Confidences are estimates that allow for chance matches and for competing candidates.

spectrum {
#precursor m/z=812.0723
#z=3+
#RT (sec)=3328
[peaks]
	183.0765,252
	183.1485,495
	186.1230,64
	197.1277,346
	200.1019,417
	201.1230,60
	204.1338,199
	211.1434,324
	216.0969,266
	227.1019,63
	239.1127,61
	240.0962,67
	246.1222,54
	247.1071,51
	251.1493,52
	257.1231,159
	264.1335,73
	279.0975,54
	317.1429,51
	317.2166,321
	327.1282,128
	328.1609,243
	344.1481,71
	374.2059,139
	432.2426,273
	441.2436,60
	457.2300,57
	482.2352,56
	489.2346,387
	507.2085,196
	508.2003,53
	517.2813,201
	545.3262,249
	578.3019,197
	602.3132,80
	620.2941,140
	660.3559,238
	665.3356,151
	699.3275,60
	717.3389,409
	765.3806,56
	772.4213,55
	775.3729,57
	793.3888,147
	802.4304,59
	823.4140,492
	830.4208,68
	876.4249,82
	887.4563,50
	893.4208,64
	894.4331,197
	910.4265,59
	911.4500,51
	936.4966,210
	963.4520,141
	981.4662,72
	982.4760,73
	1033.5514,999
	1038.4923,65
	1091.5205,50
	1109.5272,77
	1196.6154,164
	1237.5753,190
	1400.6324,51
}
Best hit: AQQIHSQTSQQYPLYDLDLGK at M+1 (probable, 90%)
Modifications: none
Formula: C107H165N29O36
Theoretical neutral mass: 2432.1972 Da
Intensity explained: 83%
Taxon: Homo sapiens
Neutral mass: 2433.195 Da (M+1 peak)
Fragment matches:
* 183.0765 = b2-17
* 183.1485 = int PL-28
* 186.1230 = y2-18
* 200.1019 = b2
* 204.1338 = y2
* 211.1434 = int PL
* 216.0969 = int SQ
* 251.1493 = int IH
* 257.1231 = int QQ
* 279.0975 = int YD
* 317.1429 = int SQT
* 317.2166 = y3
* 328.1609 = b3
* 374.2059 = int YPL
* 432.2426 = y4
* 441.2436 = b4
* 457.2300 = int DLDL
* 482.2352 = b9-18^2
* 489.2346 = int PLYD
* 507.2085 = int YDLD
* 517.2813 = y9^2
* 545.3262 = y5
* 578.3019 = b5
* 602.3132 = int PLYDL
* 660.3559 = y6
* 665.3356 = b6
* 717.3389 = int PLYDLD
* 775.3729 = b7-18
* 793.3888 = b7
* 823.4140 = y7
* 876.4249 = b8-18
* 894.4331 = b8
* 936.4966 = y8
* 963.4520 = b9-18
* 981.4662 = b9
* 982.4760 = b9 isotope
* 1033.5514 = y9
* 1091.5205 = b10-18
* 1109.5272 = b10
* 1196.6154 = y10
* 1237.5753 = b11
* 1400.6324 = b12

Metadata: Source organism: Homo sapiens. Recorded for this sample: strain: HEK293; material: NOX4 co-immunoprecipitate from cell lysate; treatment: bait: anti-NOX4 antibody; mixed: NOX4 overexpressing versus control HEK293 cells; fraction: gel slice 05. The protease used was trypsin. These are HCD spectra.